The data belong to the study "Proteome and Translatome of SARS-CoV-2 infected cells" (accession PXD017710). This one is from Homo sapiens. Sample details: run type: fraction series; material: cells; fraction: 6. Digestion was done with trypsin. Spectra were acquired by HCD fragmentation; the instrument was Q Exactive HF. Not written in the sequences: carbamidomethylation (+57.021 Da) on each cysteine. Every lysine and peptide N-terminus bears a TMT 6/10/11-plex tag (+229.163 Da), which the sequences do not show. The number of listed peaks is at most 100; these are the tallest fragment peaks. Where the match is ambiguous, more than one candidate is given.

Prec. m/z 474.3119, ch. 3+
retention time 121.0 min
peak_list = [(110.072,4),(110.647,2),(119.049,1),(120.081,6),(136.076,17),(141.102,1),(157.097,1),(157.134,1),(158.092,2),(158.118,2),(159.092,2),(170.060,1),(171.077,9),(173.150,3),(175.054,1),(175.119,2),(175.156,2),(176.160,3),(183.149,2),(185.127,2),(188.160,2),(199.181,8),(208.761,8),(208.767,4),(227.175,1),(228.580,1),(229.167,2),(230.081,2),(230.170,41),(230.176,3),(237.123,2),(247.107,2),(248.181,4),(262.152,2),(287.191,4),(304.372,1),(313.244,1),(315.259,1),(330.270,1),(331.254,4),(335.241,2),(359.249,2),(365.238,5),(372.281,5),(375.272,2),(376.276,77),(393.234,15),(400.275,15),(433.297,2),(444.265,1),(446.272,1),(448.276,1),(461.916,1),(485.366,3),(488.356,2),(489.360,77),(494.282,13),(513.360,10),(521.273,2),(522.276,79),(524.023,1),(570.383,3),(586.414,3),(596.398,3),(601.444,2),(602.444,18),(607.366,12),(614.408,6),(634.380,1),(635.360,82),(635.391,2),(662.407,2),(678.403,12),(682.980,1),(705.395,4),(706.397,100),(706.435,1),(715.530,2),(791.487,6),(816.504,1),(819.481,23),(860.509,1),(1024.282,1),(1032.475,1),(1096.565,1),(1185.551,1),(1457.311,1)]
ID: YELALILK
Probability: 0.99
Modified residues: only the fixed ones
Theoretical neutral mass: 1419.9107 Da
Error: +2.2 ppm
Share of listed intensity explained: 78%
Bonds covered: 7 of 7
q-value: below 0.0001
Organism: Homo sapiens
Measured neutral mass: 1419.914 Da
Matched peaks: [(136.076, "immonium Y"), (157.134, "internal LA-CO"), (185.127, "internal LA"), (199.181, "internal LI-CO"), (227.175, "internal LI"), (230.170, "intact tag"), (359.249, "y1-NH3+"), (365.238, "a1+"), (376.276, "y1+"), (393.234, "b1+"), (489.360, "y2+"), (494.282, "a2+"), (522.276, "b2+"), (602.444, "y3+"), (607.366, "a3+"), (635.360, "b3+"), (678.403, "a4+"), (706.397, "b4+"), (715.530, "y4+"), (791.487, "a5+"), (819.481, "b5+")]